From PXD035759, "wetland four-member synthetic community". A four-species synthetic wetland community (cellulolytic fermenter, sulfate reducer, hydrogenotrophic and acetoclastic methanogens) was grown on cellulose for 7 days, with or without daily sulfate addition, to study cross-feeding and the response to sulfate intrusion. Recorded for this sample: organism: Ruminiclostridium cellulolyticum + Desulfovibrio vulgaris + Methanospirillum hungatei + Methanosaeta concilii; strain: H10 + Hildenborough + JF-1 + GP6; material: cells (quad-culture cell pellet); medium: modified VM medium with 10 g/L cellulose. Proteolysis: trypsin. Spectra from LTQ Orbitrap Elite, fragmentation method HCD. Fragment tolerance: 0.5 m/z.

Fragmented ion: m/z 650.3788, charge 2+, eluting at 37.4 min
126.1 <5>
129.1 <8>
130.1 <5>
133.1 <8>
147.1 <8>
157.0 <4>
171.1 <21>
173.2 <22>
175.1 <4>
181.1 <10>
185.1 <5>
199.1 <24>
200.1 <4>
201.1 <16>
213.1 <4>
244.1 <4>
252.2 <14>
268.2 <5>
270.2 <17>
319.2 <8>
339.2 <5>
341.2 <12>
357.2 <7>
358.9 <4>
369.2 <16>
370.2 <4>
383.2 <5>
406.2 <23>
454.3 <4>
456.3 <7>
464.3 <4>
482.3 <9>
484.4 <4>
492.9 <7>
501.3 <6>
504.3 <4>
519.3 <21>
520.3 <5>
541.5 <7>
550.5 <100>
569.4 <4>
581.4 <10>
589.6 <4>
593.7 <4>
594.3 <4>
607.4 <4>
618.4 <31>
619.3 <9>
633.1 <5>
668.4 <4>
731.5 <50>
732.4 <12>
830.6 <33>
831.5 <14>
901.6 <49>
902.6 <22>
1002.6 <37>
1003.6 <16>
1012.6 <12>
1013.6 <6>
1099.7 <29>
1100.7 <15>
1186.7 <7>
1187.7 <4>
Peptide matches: {"ISPTAVLVISGDK": "99%"}
Modified residues: none
Monoisotopic mass: 1298.7446 Da
Precursor mass error: -1.2 ppm
Matched intensity: 68%
Cleavages seen: 11 of 12
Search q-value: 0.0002
Protein match: Sporulation protein YtfJ (Ccel_0378, B8I5U6)
Residues: 75-87
Peaks accounted for:
126.1 <5> (unknown)
129.1 <8> (y1-H2O)
130.1 <5> (unknown)
133.1 <8> (unknown)
147.1 <8> (y1)
157.0 <4> (unknown)
171.1 <21> (unknown)
173.2 <22> (a2)
175.1 <4> (unknown)
181.1 <10> (unknown)
185.1 <5> (unknown)
199.1 <24> (unknown)
200.1 <4> (unknown)
201.1 <16> (b2)
213.1 <4> (unknown)
244.1 <4> (y2-H2O)
252.2 <14> (unknown)
268.2 <5> (unknown)
270.2 <17> (a3)
319.2 <8> (y3)
339.2 <5> (unknown)
341.2 <12> (unknown)
357.2 <7> (unknown)
358.9 <4> (unknown)
369.2 <16> (unknown)
370.2 <4> (unknown)
383.2 <5> (unknown)
406.2 <23> (y4)
454.3 <4> (unknown)
456.3 <7> (unknown)
464.3 <4> (unknown)
482.3 <9> (unknown)
484.4 <4> (unknown)
492.9 <7> (unknown)
501.3 <6> (y5-H2O)
504.3 <4> (unknown)
519.3 <21> (y5)
520.3 <5> (y5 13C)
541.5 <7> (unknown)
550.5 <100> (y11 2+)
569.4 <4> (b6)
581.4 <10> (unknown)
589.6 <4> (unknown)
593.7 <4> (unknown)
594.3 <4> (unknown)
607.4 <4> (unknown)
618.4 <31> (y6)
619.3 <9> (y6 13C)
633.1 <5> (unknown)
668.4 <4> (unknown)
731.5 <50> (y7)
732.4 <12> (y7 13C)
830.6 <33> (y8)
831.5 <14> (y8 13C)
901.6 <49> (y9)
902.6 <22> (y9 13C)
1002.6 <37> (y10)
1003.6 <16> (y10 13C)
1012.6 <12> (unknown)
1013.6 <6> (unknown)
1099.7 <29> (y11)
1100.7 <15> (y11 13C)
1186.7 <7> (y12)
1187.7 <4> (y12 13C)